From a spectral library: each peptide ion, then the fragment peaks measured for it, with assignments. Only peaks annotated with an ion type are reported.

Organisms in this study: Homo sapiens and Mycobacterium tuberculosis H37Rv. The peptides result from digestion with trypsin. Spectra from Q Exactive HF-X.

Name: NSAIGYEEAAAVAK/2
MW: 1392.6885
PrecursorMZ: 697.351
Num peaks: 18
129.102 390 y1-18
136.076 340 imm Y
147.113 250 y1
157.134 342 AI-28 internal
174.087 156 a2
185.129 196 AI internal
201.124 103 y2-17
202.082 999 b2
218.150 220 y2
245.124 166 a3
255.109 212 b3-18
256.092 129 b3-17
273.119 880 b3
530.331 96 y6
788.421 157 y8
951.474 121 y9
1008.498 850 y10
1121.581 330 y11
Estimated probability: 99%

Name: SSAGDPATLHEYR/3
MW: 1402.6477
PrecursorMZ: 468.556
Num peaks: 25
102.055 174 imm E
110.072 82 imm H
136.076 950 imm Y
147.076 514 a2
157.061 224 b2-18
158.092 103 y1-17
175.071 286 b2
175.119 803 y1
228.098 122 b3-18
244.093 111 AGD internal
252.134 61 PAT-18 internal
270.147 118 PAT internal
302.646 82 y4^2
338.182 232 y2
409.711 65 y6^2
445.232 86 y7^2
484.751 154 y8-18^2
493.757 999 y8^2
579.780 75 y10^2
604.284 404 y4
615.299 66 y11^2
717.368 234 y5
818.416 325 y6
889.456 217 y7
986.507 205 y8
Estimated probability: 99%

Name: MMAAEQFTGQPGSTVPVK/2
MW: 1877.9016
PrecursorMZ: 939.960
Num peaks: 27
130.086 99 y1-17
143.082 76 AA internal
147.113 287 y1
197.128 135 VP internal
201.087 99 AE internal
235.094 249 a2
240.098 89 EQ-18 internal
258.108 109 EQ internal
263.088 398 b2
272.123 124 AAE internal
274.122 74 MAA internal
329.145 86 AEQ internal
334.125 369 b3
343.233 797 y3
403.164 160 MAAE internal
434.203 94 QFTG internal
442.304 140 y4
534.205 109 b5
630.381 83 y6
662.263 76 b6
784.456 999 y8
969.534 272 y10
1070.585 513 y11
1217.643 352 y12
1328.688 144 y13-17
1345.706 151 y13
1474.749 117 y14
Estimated probability: 99%

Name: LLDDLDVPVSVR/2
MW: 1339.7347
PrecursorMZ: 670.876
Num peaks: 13
175.120 242 y1
199.180 636 a2
227.176 313 b2
229.118 118 LD internal
342.202 98 b3
344.146 185 LDD internal
459.173 132 DDLD internal
557.340 838 y5
656.410 384 y6
771.436 410 y7
884.523 185 y8
999.542 207 y9
1114.581 999 y10
Estimated probability: 99%